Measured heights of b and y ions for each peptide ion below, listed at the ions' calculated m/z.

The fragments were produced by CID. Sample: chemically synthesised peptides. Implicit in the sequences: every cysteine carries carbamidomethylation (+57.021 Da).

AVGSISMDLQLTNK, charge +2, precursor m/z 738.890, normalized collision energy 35
1330.667 = 4 b13
1306.667 = 17 y12
1249.646 = 3 y11
1216.624 = 9 b12
1162.614 = 17 y10
1115.577 = 12 b11
1049.530 = 100 y9
1002.492 = 12 b10
962.498 = 24 y8
874.434 = 5 b9
831.457 = 24 y7
761.350 = 6 b8
716.430 = 15 y6
703.371 = 4 y13^2
653.837 = 19 y12^2
646.323 = 6 b7
625.326 = 3 y11^2
603.346 = 16 y5
581.810 = 2 y10^2
515.282 = 4 b6
475.287 = 26 y4
428.250 = 11 b5
362.203 = 17 y3
315.166 = 5 b4
261.156 = 7 y2

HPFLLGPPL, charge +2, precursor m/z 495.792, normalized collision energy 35
859.482 = 4 b8
762.430 = 58 b7
756.465 = 6 y7
665.377 = 87 b6
609.397 = 29 y6
608.355 = 95 b5
430.245 = 62 b8^2
383.229 = 91 y4
382.187 = 67 b3
333.192 = 2 b6^2
326.207 = 100 y3
235.119 = 16 b2
229.155 = 51 y2

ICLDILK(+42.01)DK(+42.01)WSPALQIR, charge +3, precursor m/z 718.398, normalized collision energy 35
1456.750 = 7 b11
1369.718 = 8 b10
1255.679 = 3 y10
1183.639 = 20 b9
1140.652 = 2 y9
1020.551 = 5 y16^2
1013.534 = 9 b8
990.037 = 16 b16^2
970.547 = 29 y8
940.536 = 12 y15^2
933.495 = 9 b15^2
898.507 = 27 b7
883.994 = 4 y14^2
869.466 = 13 b14^2
826.480 = 6 y13^2
812.924 = 6 b13^2
784.468 = 68 y7
769.938 = 31 y12^2
728.879 = 17 b11^2
728.401 = 20 b6
697.436 = 100 y6
685.363 = 47 b10^2
628.343 = 33 y10^2
615.317 = 35 b5
600.383 = 7 y5
592.323 = 24 b9^2
570.830 = 12 y9^2
529.346 = 12 y4
507.270 = 6 b8^2
502.233 = 8 b4
485.777 = 12 y8^2
449.757 = 2 b7^2
416.262 = 21 y3
392.737 = 22 y7^2
387.206 = 5 b3
349.221 = 17 y6^2
300.695 = 2 y5^2
288.203 = 6 y2
274.122 = 6 b2
265.176 = 2 y4^2

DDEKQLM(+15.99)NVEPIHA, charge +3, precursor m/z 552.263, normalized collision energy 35
1089.488 = 2 b9
990.420 = 14 b8
926.440 = 1 y8
876.377 = 15 b7
783.367 = 3 b13^2
779.405 = 31 y7
729.341 = 16 b6
712.864 = 27 y12^2
665.362 = 14 y6
658.295 = 1 b11^2
648.342 = 15 y11^2
616.257 = 5 b5
609.769 = 23 b10^2
584.295 = 4 y10^2
566.293 = 100 y5
520.266 = 12 y9^2
495.713 = 53 b8^2
488.199 = 5 b4
463.724 = 24 y8^2
438.692 = 38 b7^2
437.251 = 52 y4
390.206 = 6 y7^2
365.174 = 1 b6^2
360.104 = 6 b3
340.198 = 5 y3
231.061 = 9 b2
227.114 = 10 y2
219.129 = 2 y4^2

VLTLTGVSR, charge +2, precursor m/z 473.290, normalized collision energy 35
846.504 = 2 y8
771.461 = 4 b8
733.420 = 100 y7
684.429 = 5 b7
632.373 = 20 y6
585.361 = 5 b6
528.339 = 16 b5
519.289 = 34 y5
427.292 = 10 b4
423.756 = 13 y8^2
418.241 = 39 y4
367.214 = 11 y7^2
361.219 = 6 y3
316.690 = 1 y6^2
314.207 = 12 b3
262.151 = 8 y2
213.160 = 31 b2
175.119 = 10 y1